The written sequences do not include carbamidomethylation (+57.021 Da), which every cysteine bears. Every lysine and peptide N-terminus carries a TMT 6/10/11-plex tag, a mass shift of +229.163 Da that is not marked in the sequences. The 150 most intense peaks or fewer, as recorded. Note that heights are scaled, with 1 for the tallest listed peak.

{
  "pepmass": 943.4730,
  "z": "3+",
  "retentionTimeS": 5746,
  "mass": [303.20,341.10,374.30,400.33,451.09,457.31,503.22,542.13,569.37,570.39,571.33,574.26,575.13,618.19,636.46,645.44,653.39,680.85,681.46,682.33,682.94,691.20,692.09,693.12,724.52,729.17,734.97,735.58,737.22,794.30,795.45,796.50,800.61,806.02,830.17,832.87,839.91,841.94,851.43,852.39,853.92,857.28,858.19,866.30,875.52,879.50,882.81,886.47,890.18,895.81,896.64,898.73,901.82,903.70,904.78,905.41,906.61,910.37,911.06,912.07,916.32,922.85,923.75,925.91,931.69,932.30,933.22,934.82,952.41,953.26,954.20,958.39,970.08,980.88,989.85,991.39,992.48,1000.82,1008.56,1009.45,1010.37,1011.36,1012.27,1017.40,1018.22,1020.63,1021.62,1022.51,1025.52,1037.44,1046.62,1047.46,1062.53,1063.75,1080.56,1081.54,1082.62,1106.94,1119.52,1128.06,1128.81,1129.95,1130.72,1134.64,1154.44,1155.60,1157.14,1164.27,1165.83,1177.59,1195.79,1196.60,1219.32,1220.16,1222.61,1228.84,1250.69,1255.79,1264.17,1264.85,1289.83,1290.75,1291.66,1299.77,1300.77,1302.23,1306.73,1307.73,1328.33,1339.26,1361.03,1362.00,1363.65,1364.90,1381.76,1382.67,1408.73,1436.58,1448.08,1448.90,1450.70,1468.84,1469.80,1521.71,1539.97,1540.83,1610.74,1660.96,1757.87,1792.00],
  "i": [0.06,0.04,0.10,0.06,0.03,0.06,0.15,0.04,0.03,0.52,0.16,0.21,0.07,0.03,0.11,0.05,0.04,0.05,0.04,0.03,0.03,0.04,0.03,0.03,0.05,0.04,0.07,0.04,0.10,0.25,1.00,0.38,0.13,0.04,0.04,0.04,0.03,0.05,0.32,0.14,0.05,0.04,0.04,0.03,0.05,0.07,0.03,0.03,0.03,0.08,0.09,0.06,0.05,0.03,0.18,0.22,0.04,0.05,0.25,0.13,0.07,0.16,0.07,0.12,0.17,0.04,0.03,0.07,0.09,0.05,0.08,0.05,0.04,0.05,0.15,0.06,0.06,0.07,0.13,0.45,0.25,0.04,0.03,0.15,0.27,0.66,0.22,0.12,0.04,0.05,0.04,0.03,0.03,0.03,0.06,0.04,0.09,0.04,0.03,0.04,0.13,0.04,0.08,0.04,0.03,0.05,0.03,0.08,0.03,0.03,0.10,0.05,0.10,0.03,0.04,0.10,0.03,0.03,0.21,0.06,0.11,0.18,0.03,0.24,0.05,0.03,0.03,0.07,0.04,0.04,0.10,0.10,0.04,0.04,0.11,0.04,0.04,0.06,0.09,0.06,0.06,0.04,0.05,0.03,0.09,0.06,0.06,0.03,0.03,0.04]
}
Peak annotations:
mz,ion
303.20,y3
374.30,y4
503.22,y5
574.26,y6
737.22,y7
794.30,y8
851.43,y9
952.41,y10
1009.45,y11
1080.56,y12
734.97,y16++
1610.74,y18
806.02,y18++
904.78,y20++
1017.40,y22++
1250.69,y27++
400.33,b2
457.31,b3
570.39,b4
795.45,b6
1020.63,b8
1289.83,b11
989.85,b19++
1018.22,b20++
1128.06,b22++
991.39,y11-H2O
1008.56,y22-H2O++
1219.32,b24-H2O++
571.33,b4 isotope
575.13,y6 isotope
796.50,b6 isotope
852.39,y9 isotope
953.26,y10 isotope
1010.37,y11 isotope
1021.62,b8 isotope
Top hit: VAGLPQPQPTAASGEDAGTGGYAEAAGR
Confidence: confident, 99%
Share of listed intensity explained: 49%
Cleavages seen: 19 of 27
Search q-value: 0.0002
From protein: Elongator complex protein 1 (PAPYR_4137, A0ABQ8UKK3)
Protein positions: 1279-1306
Taxon: Paratrimastix pyriformis
Measured neutral mass: 2827.397 Da
Stretches of unproven order: P5-Q6, P7-Q8, P9-T10, S13-D16, A26-R28

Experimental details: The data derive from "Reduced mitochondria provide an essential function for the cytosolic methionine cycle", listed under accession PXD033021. Sample organism: Paratrimastix pyriformis. Recorded for this sample: material: cells; tmt channels: differential centrifugation subcellular fractions (LOPIT). The digestion used trypsin. Mass spectrometer: Orbitrap Fusion. Fragmentation method: CID. Low-resolution MS/MS; allow 0.5 m/z on fragment masses.